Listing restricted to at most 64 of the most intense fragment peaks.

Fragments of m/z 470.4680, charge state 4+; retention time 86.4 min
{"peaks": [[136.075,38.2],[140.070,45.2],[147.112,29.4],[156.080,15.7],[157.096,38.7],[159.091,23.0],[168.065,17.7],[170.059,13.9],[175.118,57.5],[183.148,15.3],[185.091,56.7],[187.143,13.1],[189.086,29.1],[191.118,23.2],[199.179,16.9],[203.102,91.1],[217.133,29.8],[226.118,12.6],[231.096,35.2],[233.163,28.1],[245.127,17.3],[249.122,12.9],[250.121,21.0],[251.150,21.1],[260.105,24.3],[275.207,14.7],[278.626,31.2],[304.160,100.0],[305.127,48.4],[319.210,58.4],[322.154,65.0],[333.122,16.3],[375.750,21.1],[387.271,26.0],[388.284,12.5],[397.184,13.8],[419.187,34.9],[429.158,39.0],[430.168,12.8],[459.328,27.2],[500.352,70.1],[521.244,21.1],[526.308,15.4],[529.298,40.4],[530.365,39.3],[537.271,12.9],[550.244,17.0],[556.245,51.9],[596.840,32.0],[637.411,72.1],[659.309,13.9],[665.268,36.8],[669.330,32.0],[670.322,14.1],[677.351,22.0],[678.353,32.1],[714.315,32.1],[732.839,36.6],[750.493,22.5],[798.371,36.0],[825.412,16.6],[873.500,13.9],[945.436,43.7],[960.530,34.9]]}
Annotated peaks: 175.118 y1, 304.160 y2, 419.187 y3, 556.245 y4, 278.626 y4²⁺, 669.330 y5, 798.371 y6, 945.436 y7, 537.271 y8²⁺, 659.309 y10²⁺, 732.839 y11²⁺, 521.244 y12³⁺, 231.096 b2, 203.102 a2
Match: TESPFEDKFEIHDER (prob. 0.99)
Chemical formula: C82H119N21O30
Calculated mass: 1877.8432 Da
Mass error: -0.1 ppm
Bonds covered: 12 of 14
Source protein: Protein OPY2 (OPY2, Q06810)
Taxon: Saccharomyces cerevisiae
Stretches of unproven order: T1-E2, E6-D7

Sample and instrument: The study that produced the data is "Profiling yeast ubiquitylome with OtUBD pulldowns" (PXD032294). Taxonomy: Saccharomyces cerevisiae. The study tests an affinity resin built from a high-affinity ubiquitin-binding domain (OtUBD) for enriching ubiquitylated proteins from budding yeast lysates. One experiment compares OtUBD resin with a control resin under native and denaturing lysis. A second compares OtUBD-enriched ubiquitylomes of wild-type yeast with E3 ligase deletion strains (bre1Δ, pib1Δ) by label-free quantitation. The sample: material: whole cell lysate, affinity pulldown eluate; medium: YPD; time: mid-exponential phase. Proteins were digested with trypsin. These spectra were measured on Q Exactive.